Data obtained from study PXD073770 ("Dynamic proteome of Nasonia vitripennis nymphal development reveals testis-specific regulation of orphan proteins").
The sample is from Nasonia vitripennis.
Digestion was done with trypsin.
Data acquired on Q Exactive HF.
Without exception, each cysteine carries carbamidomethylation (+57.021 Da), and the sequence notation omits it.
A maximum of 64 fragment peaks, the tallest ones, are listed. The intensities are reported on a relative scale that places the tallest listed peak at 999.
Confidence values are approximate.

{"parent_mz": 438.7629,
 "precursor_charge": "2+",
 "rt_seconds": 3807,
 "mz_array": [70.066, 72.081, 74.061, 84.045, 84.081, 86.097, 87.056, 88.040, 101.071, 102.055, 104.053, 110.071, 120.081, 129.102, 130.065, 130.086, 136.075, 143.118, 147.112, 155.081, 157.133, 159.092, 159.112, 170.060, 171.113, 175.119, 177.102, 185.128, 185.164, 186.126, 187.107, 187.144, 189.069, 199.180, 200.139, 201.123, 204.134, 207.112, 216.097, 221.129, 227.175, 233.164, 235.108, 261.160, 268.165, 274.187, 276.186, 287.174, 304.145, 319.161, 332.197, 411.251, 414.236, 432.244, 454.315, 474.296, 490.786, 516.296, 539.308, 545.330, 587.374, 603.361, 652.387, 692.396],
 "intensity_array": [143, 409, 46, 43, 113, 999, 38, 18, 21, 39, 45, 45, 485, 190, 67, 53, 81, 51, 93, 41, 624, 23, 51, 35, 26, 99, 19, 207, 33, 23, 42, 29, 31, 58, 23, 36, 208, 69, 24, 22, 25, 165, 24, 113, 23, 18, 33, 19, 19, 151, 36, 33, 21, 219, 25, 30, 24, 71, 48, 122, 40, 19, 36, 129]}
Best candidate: ALFIIDGK
Certainty: confident, 99%
Modified residues: none; Chemical formula: C42H69N9O11; Error: -0.5 ppm; Intensity explained: 66%; Bond coverage: 6 of 7; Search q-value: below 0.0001; Order not shown by the fragments: A1-L2
Peak annotations: imm L/I at 86.097; a2 at 157.133; imm F at 120.081; y4 at 432.244; y2 at 204.134; b2 at 185.128; y1-18 at 129.102; int. LF-28 at 233.164; y3 at 319.161; y6 at 692.396; y5 at 545.330; int. LF at 261.160; imm K-17 at 84.081; y1 at 147.112; int. II-28 at 199.180; y1-17 at 130.086; y2-17 at 187.107; b3 at 332.197; int. II at 227.175; y4-18 at 414.236; imm D at 88.040